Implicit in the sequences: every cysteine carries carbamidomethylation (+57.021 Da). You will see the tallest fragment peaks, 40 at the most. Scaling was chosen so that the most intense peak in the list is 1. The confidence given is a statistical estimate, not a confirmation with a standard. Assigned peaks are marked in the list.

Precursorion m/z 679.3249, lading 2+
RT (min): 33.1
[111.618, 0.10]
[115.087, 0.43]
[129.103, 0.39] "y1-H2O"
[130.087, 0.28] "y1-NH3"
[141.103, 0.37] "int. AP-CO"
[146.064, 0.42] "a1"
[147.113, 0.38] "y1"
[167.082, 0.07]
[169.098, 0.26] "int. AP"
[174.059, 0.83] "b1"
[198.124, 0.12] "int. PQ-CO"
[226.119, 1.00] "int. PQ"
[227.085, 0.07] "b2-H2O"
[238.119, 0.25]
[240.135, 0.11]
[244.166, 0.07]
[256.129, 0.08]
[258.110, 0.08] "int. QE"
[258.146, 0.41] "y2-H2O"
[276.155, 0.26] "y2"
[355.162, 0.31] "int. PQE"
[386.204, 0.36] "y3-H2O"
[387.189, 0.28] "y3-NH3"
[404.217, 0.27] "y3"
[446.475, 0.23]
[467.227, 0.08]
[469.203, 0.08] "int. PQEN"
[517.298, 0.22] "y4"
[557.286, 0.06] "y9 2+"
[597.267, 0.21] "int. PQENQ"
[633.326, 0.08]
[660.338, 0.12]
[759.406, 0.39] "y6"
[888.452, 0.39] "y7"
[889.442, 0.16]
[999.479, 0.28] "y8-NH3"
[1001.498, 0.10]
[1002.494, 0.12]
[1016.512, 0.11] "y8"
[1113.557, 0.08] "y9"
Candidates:
* [Acetyl]-MAPQENQLQEK 99%
PTMs: acetylation on the N-terminus
Chemical formula: C56H92N16O21S
Calculated mass: 1356.6344 Da
Intensity explained: 80%
Source protein: DNA repair protein XRCC4 (XRCC4, Q13426)
Protein positions: 286-296
Species: Homo sapiens

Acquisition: Organism: Homo sapiens. The digest was prepared with trypsin. The fragments were produced by HCD.